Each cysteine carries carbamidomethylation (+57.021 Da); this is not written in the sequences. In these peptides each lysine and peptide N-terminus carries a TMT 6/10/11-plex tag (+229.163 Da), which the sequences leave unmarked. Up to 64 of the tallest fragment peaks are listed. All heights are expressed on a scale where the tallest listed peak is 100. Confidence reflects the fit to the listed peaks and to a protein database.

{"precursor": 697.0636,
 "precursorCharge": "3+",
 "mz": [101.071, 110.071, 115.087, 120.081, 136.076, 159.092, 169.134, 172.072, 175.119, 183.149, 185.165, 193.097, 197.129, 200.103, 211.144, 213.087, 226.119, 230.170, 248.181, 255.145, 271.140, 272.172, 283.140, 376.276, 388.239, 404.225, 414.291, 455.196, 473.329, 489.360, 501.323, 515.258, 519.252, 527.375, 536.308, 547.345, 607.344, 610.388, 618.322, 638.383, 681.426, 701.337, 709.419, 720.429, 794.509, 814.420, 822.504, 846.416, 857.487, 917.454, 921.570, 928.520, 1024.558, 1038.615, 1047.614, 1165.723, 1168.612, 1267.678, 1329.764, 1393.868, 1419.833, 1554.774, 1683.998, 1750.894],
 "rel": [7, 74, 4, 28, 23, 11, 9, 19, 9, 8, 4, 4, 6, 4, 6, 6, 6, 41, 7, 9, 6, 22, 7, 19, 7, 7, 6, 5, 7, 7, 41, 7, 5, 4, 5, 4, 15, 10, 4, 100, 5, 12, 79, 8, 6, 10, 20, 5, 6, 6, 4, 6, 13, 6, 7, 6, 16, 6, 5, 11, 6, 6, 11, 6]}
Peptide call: ASLHALVGSPIIWGGEPR
Certainty: confident, 99%
Modifications: only the fixed ones; Calculated monoisotopic mass: 2088.1683 Da; Mass error: +0.3 ppm; Bond coverage: 12 of 17; Observed mass: 2088.169 Da; Order not fixed by the main ion series: A1-S2, G8-S9, P10-I11, G14-E16
Fragment matches: 638.383 (b4), 709.419 (b5), 110.071 (immonium H), 230.170 (whole tag), 501.323 (b3), 272.172 (y2), 822.504 (b6), 1168.612 (y11), 1024.558 (y9), 701.337 (y6), 159.092 (immonium W), 814.420 (y7), 610.388 (a4), 255.145 (y2-NH3), 175.119 (y1), 183.149 (internal PI-CO), 473.329 (a3), 388.239 (b2), 515.258 (y5), 1047.614 (b9-H2O), 1267.678 (y12), 794.509 (a6), 211.144 (internal PI), 681.426 (a5), 921.570 (b7)

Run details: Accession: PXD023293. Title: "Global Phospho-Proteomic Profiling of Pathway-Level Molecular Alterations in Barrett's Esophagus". The sample was obtained from Homo sapiens. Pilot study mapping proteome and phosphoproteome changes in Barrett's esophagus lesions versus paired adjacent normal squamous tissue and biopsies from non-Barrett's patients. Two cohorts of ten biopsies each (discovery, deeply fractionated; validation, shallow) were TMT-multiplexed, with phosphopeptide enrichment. Experimental condition: material: esophageal biopsy; multiplexed: Barrett's esophagus, paired adjacent normal and non-Barrett's control biopsies. Peptides were generated by digestion with trypsin. What were the spectra measured on? Q Exactive HF-X. Fragment m/z values are singly charged equivalents where a charge could be assigned, and as recorded otherwise.